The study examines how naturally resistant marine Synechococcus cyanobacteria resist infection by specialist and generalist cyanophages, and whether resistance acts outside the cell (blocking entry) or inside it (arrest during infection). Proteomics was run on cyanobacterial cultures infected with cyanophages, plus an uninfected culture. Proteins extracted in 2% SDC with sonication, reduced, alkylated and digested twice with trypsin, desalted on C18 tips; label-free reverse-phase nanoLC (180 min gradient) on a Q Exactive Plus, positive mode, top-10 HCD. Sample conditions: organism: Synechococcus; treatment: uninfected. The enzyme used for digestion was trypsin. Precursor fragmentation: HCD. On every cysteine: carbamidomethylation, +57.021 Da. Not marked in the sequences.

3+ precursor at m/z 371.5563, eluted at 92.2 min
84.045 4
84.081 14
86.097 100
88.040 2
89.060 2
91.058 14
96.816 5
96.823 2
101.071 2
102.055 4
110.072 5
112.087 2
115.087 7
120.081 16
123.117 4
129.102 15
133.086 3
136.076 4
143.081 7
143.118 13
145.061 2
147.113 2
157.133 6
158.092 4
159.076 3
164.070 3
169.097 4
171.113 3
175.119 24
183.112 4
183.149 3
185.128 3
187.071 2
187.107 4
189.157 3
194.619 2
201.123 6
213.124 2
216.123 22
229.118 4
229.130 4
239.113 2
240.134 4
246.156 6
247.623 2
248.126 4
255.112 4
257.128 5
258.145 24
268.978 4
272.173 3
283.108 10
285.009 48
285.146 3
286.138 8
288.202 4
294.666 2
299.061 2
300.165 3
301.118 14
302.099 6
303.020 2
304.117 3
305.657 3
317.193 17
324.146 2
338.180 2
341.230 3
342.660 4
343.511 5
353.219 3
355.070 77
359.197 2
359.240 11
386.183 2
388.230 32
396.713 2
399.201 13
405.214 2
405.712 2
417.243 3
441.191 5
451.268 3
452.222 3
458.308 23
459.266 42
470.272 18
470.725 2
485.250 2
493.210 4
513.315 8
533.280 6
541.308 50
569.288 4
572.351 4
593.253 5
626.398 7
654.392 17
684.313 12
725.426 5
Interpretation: RALEALAAAAR
ID confidence: almost certain
Modified residues: none
Chemical formula: C47H85N17O14
Error: +0.8 ppm
Cleavages seen: 8 of 10
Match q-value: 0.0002
Neutral mass: 1111.647 Da
Order not fixed by the main ion series: R1-L3
Peak assignments: 175.119 = y1; 246.156 = y2; 317.193 = y3; 388.230 = y4; 194.619 = y4++; 459.266 = y5; 572.351 = y6; 341.230 = b3; 470.272 = b4; 541.308 = b5; 654.392 = b6; 725.426 = b7; 158.092 = y1-NH3; 229.130 = y2-NH3; 300.165 = y3-NH3; 513.315 = a5; 626.398 = a6; 84.045 = imm E-H2O; 86.097 = imm L/I; 102.055 = imm E; 112.087 = imm R-NH3